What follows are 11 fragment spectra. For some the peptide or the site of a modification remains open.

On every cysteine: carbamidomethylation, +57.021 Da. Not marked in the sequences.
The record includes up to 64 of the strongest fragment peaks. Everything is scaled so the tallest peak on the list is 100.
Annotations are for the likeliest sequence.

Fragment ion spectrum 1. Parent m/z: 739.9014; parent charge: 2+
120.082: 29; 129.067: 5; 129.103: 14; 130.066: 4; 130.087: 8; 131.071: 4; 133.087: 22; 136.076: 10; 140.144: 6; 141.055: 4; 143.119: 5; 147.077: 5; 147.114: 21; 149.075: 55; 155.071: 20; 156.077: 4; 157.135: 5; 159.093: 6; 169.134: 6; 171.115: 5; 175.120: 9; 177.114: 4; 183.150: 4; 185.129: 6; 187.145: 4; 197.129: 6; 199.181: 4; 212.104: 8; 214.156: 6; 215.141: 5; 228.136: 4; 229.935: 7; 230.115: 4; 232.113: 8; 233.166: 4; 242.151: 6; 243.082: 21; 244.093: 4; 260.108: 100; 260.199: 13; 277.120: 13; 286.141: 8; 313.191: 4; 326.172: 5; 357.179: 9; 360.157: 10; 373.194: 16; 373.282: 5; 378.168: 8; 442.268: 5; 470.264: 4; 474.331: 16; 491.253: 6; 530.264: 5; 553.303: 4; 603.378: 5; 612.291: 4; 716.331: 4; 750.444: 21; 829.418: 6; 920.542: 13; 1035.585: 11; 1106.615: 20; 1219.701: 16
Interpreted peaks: 120.082: imm(F), 129.103: y1-H2O, 130.087: y1-NH3, 143.119: internal GI-CO, 147.114: y1, 157.135: internal LA-CO, 171.115: internal GI, 185.129: internal LA, 187.145: internal TL-CO, 197.129: internal TL-H2O, 214.156: internal QL-CO, 215.141: internal TL, 232.113: a2, 242.151: internal QL, 243.082: b2-NH3, 244.093: internal ADG, 260.108: b2, 260.199: y2, 277.120: internal FE, 286.141: internal DGI, 313.191: internal QLA, 357.179: internal LADG, 360.157: internal FET-H2O, 373.194: b3, 373.282: y3, 378.168: internal FET, 474.331: y4, 491.253: internal IFET, 603.378: y5, 750.444: y6, 1035.585: y9, 1106.615: y10, 1219.701: y11
Call: MQLADGIFETLIK
Confidence: 99%
Mods: none
Formula: C67H111N15O20S
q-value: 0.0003
From protein: Centrosome-associated protein 350 (CEP350, Q5VT06)
Taxon: Homo sapiens
Measured neutral mass: 1477.788 Da
Order not fixed by the main ion series: M1-Q2, D5-I7

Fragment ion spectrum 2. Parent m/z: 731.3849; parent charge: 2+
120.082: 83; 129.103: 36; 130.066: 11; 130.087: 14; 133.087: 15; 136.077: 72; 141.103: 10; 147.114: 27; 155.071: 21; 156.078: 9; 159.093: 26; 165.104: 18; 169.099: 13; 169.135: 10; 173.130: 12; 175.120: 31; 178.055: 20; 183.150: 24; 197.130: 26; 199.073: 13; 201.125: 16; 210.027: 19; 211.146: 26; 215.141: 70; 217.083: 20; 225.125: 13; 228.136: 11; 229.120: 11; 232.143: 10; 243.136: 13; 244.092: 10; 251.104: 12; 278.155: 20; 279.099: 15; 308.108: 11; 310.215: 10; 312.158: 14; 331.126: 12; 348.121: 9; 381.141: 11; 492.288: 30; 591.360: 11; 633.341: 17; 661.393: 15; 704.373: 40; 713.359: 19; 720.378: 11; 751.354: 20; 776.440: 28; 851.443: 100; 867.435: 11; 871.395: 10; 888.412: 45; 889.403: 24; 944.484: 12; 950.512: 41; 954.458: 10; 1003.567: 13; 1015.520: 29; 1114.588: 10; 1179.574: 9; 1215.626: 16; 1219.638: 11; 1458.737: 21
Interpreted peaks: 129.103: y1-H2O, 130.087: y1-NH3, 147.114: y1, 215.141: a2, 225.125: b2-H2O, 243.136: b2, 278.155: y2, 312.158: b3-H2O, 492.288: y4, 591.360: y5, 776.440: y7, 1003.567: y9, 1219.638: y11
Call: ELSENINAVTLMK
Confidence: 99%
Mods: none
Formula: C62H108N16O22S
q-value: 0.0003
From protein: Golgin subfamily A member 4 (GOLGA4, Q13439)
Taxon: Homo sapiens
Measured neutral mass: 1460.755 Da
Order not fixed by the main ion series: E1-L2, S3-E4, N5-I6, N7-A8, T10-L11

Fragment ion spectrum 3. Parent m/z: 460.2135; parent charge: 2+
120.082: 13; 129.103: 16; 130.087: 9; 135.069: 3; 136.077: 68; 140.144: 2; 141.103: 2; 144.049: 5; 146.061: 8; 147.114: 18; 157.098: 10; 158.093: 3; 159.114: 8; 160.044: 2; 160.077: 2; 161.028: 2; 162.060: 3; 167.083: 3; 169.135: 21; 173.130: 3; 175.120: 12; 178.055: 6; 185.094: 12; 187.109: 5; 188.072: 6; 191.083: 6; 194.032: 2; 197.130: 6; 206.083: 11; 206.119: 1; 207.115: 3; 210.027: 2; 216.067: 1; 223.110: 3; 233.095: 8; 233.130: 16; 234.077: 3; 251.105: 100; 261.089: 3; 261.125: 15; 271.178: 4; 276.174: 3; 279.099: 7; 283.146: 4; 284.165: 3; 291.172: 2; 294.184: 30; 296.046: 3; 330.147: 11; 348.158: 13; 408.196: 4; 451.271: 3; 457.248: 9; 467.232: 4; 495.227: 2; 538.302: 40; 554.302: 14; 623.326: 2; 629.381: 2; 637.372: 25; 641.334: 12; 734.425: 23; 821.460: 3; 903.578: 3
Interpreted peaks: 120.082: imm(F), 129.103: y1-H2O, 130.087: y1-NH3, 136.077: imm(Y), 147.114: y1, 157.098: internal SP-CO, 167.083: internal SP-H2O, 185.094: internal SP, 233.130: internal PY-CO, 251.105: a2, 261.089: b2-H2O, 261.125: internal PY, 276.174: y2-H2O, 279.099: b2, 294.184: y2, 330.147: internal YSP-H2O, 348.158: internal YSP, 408.196: internal PYF, 457.248: y3, 495.227: internal SPYF, 554.302: y4, 623.326: y5-H2O, 641.334: y5
Call: DYSPYFK
Confidence: 85%
Mods: none
Formula: C45H58N8O13
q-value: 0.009
Measured neutral mass: 918.412 Da
Order not fixed by the main ion series: D1-Y2

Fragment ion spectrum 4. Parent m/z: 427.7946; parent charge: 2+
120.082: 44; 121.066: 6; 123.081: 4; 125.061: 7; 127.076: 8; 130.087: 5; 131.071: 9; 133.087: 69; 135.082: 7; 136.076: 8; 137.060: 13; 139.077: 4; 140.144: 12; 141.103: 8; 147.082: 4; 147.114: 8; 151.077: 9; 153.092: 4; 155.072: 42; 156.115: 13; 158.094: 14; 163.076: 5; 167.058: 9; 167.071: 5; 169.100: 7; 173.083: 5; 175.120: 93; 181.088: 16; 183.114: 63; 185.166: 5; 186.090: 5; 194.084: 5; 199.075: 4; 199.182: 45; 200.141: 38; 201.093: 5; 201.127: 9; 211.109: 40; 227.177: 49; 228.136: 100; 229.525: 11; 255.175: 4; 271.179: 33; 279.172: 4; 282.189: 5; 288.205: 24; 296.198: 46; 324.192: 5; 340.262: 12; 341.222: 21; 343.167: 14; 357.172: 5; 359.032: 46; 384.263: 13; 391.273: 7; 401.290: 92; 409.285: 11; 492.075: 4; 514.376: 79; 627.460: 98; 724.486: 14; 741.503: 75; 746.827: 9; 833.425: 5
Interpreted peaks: 158.094: y1-NH3, 175.120: y1, 199.182: internal LI-CO, 200.141: a2, 211.109: b2-NH3, 227.177: internal LI, 228.136: b2, 271.179: y2-NH3, 288.205: y2, 324.192: b3-NH3, 340.262: internal LIL, 341.222: b3, 384.263: y3-NH3, 401.290: y3, 514.376: y4, 627.460: y5, 741.503: y6
Call: LNLILIR
Confidence: 45%
Also possible: LNLLLLR [45%]
Measured neutral mass: 853.575 Da

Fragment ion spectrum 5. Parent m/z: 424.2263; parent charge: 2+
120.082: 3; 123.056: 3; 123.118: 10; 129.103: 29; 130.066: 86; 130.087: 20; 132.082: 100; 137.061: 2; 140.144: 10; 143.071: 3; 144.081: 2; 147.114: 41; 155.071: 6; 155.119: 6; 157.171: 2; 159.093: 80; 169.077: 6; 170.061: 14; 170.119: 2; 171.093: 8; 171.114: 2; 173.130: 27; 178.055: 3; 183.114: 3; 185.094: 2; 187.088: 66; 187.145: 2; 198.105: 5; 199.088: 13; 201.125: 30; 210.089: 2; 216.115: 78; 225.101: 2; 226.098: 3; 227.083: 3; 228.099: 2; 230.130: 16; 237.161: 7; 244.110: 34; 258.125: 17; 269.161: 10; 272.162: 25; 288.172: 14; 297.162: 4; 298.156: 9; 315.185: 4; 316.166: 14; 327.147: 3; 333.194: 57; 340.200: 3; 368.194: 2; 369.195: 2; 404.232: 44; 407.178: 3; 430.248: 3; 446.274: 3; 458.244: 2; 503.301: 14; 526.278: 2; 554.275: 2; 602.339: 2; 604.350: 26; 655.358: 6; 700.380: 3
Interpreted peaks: 129.103: y1-H2O, 130.087: y1-NH3, 147.114: y1, 159.093: imm(W), 216.115: a2, 226.098: b2-H2O, 244.110: b2, 272.162: internal SAL, 315.185: y2-H2O, 316.166: y2-NH3, 333.194: y2, 446.274: y3, 458.244: internal SALW, 604.350: y5
Call: WGSALWK
Confidence: 45%
Measured neutral mass: 846.438 Da

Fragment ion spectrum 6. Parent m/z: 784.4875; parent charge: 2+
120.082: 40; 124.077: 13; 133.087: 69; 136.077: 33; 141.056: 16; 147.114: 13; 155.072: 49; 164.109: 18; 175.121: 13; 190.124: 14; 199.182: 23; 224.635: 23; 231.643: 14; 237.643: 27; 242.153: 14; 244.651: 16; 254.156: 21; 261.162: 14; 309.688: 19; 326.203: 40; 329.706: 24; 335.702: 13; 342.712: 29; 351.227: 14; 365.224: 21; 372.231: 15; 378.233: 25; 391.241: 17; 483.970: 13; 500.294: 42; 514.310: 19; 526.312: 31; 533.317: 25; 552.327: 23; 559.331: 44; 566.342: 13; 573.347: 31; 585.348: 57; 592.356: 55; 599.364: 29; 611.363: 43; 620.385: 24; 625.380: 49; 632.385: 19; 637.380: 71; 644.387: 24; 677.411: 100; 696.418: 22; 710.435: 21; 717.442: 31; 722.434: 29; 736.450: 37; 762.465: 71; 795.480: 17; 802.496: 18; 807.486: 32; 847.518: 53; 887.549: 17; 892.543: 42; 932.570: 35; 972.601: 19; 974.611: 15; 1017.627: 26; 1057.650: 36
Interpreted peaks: no ion series assigned
Call: unassigned
Measured neutral mass: 1566.960 Da

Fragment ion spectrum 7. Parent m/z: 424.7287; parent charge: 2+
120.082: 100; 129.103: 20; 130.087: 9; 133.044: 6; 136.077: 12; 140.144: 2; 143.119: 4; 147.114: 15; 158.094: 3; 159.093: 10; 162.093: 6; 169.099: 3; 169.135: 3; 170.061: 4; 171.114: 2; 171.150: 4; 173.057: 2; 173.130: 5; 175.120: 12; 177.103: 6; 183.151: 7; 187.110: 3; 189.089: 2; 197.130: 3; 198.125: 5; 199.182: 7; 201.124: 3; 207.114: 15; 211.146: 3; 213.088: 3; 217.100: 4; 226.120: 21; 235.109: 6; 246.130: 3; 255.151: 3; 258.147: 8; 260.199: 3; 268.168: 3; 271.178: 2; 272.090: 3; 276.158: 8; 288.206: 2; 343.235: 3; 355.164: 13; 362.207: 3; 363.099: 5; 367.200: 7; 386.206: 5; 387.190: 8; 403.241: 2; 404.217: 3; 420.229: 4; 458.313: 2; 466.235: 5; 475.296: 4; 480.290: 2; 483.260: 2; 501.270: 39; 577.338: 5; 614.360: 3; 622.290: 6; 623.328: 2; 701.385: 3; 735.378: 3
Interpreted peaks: 120.082: imm(F), 129.103: y1-H2O, 130.087: y1-NH3, 147.114: y1, 173.130: internal SL-CO, 183.151: internal LP-CO, 198.125: internal PQ-CO, 201.124: internal SL, 207.114: a2, 211.146: internal LP, 217.100: b2-H2O, 226.120: internal PQ, 235.109: b2, 258.147: y2-H2O, 276.158: y2, 355.164: internal PQE, 386.206: y3-H2O, 387.190: y3-NH3, 404.217: y3, 483.260: y4-H2O, 501.270: y4, 614.360: y5, 701.385: y6
Call: FSLPQEK
Confidence: 98%
Mods: none
Formula: C39H61N9O12
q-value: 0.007
From protein: Nuclear pore complex protein Nup133 (NUP133, Q8WUM0)
Taxon: Homo sapiens
Measured neutral mass: 847.443 Da
Order not fixed by the main ion series: none

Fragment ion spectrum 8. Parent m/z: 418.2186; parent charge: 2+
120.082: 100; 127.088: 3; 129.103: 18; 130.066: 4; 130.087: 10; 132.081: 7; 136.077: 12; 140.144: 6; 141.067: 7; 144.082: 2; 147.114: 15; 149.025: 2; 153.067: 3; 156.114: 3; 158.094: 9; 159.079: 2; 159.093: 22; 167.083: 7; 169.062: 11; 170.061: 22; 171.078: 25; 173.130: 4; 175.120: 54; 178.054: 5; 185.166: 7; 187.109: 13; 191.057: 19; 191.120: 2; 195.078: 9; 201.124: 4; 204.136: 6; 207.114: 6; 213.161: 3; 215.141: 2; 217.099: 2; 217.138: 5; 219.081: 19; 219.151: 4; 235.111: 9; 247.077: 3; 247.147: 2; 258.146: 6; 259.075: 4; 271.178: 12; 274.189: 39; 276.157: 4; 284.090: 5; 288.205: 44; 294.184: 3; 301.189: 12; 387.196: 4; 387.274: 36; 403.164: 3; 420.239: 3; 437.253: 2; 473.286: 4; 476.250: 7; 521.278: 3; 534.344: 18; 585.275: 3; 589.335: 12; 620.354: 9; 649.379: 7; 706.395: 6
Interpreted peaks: 120.082: imm(F), 158.094: y1-NH3, 159.079: a2, 169.062: b2-H2O, 175.120: y1, 185.166: internal VL-CO, 213.161: internal VL, 219.151: internal FV-CO, 247.147: internal FV, 271.178: y2-NH3, 284.090: b3-H2O, 288.205: y2, 387.274: y3, 534.344: y4, 649.379: y5, 706.395: y6
Call: EGDFVLR
Confidence: 98%
Mods: none
Formula: C37H58N10O12
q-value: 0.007
From protein: Calpain-1 catalytic subunit (CAPN1, P07384)
Taxon: Homo sapiens
Measured neutral mass: 834.423 Da
Order not fixed by the main ion series: none

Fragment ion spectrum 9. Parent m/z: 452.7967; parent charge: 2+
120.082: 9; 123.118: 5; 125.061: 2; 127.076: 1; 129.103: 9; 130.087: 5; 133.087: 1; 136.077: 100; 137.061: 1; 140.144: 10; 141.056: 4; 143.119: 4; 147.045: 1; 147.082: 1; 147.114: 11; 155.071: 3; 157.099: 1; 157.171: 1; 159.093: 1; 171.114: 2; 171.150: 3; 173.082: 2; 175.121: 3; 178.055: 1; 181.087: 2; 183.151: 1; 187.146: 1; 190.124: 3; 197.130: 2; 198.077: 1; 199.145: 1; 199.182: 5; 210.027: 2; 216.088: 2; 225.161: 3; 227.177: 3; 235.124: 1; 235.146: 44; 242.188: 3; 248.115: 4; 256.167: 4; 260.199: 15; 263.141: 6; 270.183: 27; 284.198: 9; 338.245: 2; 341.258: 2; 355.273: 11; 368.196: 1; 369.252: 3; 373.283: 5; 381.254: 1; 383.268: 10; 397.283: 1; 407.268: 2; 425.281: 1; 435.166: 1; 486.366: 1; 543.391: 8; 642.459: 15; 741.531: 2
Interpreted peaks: 129.103: y1-H2O, 130.087: y1-NH3, 136.077: imm(Y), 143.119: internal GL-CO, 147.114: y1, 157.099: internal VG, 171.114: internal GL, 171.150: internal VV-CO, 199.145: internal VV, 199.182: internal LI-CO, 227.177: internal LI, 235.146: a2, 242.188: y2-H2O, 256.167: internal VVG, 260.199: y2, 263.141: b2, 270.183: internal VGL, 284.198: internal GLI, 355.273: y3-H2O, 369.252: internal VVGL, 373.283: y3, 383.268: internal VGLI, 397.283: internal GLII, 486.366: y4, 543.391: y5, 642.459: y6, 741.531: y7
Call: YVVGLIIK
Confidence: 98%
Mods: none
Formula: C45H77N9O10
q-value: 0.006
From protein: Exportin-1 (XPO1, O14980)
Taxon: Homo sapiens
Measured neutral mass: 903.579 Da
Order not fixed by the main ion series: none

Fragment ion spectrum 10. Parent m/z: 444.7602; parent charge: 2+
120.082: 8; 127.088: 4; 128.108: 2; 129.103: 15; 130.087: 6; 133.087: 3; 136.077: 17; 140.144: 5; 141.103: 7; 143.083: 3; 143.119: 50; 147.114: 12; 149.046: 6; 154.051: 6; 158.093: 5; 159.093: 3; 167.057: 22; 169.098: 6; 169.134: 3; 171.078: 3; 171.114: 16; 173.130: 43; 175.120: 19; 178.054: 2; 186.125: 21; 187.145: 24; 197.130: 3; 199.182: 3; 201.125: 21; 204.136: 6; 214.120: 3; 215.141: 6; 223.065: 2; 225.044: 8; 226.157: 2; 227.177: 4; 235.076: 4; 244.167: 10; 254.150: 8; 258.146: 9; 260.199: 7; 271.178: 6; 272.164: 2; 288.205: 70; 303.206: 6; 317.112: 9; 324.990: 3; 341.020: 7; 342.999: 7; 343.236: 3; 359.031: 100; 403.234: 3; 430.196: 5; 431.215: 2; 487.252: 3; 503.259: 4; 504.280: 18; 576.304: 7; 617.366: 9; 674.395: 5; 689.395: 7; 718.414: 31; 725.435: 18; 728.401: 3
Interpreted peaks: 143.119: a2, 158.093: y1-NH3, 171.114: b2, 175.120: y1, 244.167: a3, 254.150: b3-H2O, 271.178: y2-NH3, 272.164: b3, 288.205: y2, 403.234: y3, 431.215: internal TITD, 487.252: y4-NH3, 504.280: y4, 617.366: y5, 718.414: y6
Call: AVTITDLR
Confidence: 95%
Mods: none
Formula: C38H69N11O13
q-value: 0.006
From protein: STAM-binding protein (STAMBP, O95630)
Taxon: Homo sapiens
Measured neutral mass: 887.506 Da
Order not fixed by the main ion series: A1-V2

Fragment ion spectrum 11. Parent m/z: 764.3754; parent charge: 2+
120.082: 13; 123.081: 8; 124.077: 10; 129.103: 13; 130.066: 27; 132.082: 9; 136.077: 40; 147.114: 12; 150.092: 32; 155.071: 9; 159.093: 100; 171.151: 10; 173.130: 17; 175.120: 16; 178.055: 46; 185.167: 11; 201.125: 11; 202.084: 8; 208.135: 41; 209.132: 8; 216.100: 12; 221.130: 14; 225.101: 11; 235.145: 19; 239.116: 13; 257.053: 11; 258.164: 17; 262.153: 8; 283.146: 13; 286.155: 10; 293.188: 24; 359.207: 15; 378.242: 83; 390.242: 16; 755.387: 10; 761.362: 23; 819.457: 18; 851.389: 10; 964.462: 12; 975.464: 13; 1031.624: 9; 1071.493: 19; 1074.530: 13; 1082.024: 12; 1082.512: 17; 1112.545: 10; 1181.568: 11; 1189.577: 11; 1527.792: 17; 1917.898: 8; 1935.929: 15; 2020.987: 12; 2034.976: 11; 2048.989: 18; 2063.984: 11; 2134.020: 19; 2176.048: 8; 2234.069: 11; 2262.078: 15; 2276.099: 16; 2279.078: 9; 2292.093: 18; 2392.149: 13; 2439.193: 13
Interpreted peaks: no ion series assigned
Call: not identified
Measured neutral mass: 1526.736 Da

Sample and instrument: The biological source of the sample is Homo sapiens. Digestion: trypsin. Instrument for these spectra: Q Exactive. Processing: isotope clusters collapsed and converted to charge 1; other peaks left as measured.